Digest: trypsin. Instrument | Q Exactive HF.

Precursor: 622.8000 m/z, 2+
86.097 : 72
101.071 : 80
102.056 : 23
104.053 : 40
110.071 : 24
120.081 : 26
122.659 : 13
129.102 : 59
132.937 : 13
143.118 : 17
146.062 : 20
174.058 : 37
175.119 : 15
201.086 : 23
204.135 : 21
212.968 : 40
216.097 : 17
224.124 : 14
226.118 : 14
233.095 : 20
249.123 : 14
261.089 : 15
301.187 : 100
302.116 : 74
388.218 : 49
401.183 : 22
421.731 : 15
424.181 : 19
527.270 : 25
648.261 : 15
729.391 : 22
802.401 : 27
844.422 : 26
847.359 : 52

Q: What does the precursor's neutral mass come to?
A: 1243.585 Da = 2 × (m/z − 1.00728).

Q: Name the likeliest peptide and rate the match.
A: [Acetyl]-MQVDNQVSPGK, very high

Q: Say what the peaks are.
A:
  204.135 y2
  301.187 y3
  388.218 y4
  729.391 y7
  844.422 y8
  174.058 b1
  302.116 b2
  401.183 b3
  129.102 y1-H2O
  527.270 y10-H2O^2+
  146.062 a1
  101.071 immonium Q
  104.053 immonium M

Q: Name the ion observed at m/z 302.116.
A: The peak at m/z 302.116 is assigned to b2, which represents the first 2 residues (MQ), charge 1+.

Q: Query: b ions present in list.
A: b1, b2 and b3.

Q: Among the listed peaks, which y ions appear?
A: y2, y3, y4, y7 and y8.

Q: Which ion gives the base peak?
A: m/z 301.187 = y3; the last 3 residues (PGK), charge 1+.